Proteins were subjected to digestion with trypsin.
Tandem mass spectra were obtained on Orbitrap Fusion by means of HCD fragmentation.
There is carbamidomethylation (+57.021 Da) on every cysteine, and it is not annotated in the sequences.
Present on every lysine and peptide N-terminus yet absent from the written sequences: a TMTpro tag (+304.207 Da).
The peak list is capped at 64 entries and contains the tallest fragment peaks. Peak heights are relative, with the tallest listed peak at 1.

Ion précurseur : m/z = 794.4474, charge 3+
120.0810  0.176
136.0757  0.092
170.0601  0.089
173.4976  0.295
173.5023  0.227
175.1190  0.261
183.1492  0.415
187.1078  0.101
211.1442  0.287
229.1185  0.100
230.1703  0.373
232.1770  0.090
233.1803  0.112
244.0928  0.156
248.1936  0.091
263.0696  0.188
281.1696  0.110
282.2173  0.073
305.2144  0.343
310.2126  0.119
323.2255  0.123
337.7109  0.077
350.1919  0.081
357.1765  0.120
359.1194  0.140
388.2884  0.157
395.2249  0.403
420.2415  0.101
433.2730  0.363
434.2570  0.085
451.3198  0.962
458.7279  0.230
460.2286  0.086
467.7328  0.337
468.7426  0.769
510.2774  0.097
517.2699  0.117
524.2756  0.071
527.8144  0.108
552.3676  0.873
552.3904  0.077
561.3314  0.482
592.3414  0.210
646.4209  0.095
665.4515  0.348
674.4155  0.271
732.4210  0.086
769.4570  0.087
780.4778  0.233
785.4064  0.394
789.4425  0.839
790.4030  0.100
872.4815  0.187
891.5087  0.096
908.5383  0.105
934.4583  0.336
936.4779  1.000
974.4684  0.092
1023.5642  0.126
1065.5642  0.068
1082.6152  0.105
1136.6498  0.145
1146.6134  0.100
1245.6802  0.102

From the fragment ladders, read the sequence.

Charge 3+ and m/z 794.4474 put the neutral mass of the precursor at 2380.320 Da.

y ions read from the C-terminal end; the starting point is water plus a proton (19.018):
y1 451.3198: +432.3020 = K(+304.21)
y2 552.3676: +101.0478 = T
y3 665.4515: +113.0839 = L/I
y4 780.4778: +115.0263 = D
y5 908.5383: +128.0605 = Q
y6 1023.5642: +115.0259 = D
y7 1136.6498: +113.0856 = L/I
Gap from the last y ion to MH+: 1244.68 = an open gap

b ladder, read from the N-terminal end, beginning with a proton (1.007):
b1 433.2730: +432.2657 = Q with the terminal +304.21
b2 561.3314: +128.0584 = Q
b3 674.4155: +113.0841 = L/I
b4 789.4425: +115.0270 = D
b5 936.4779: +147.0354 = M(+15.99)
b7 1146.6134: +210.1355 = possibly L/I + P (order not shown)
b8 1245.6802: +99.0668 = V

The steps fix QQLDM(+15.99){210.1355}VLDQDLTK, where a mass stands for residues that they leave open. Leu and Ile weigh the same, so both are written L.

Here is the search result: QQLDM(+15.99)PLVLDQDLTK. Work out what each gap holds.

PL accounts for the 210.1355 gap (calc. 210.137).
The peptide's calculated mass is 2380.317 Da.

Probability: 0.99
Peak assignments:
936.4779 → b5
451.3198 → y1
552.3676 → y2
789.4425 → b4
561.3314 → b2
183.1492 → int. PL-28
433.2730 → b1
665.4515 → y3
305.2144 → intact tag
211.1442 → int. PL
674.4155 → b3
780.4778 → y4
263.0696 → int. DM(+15.99)
872.4815 → b5-64
244.0928 → int. DQ
1136.6498 → y7
359.1194 → int. DQD
1023.5642 → y6
357.1765 → int. QLD
310.2126 → int. PLV
908.5383 → y5
1082.6152 → b7-64
1245.6802 → b8
229.1185 → int. LD
1146.6134 → b7
891.5087 → y5-17
646.4209 → a3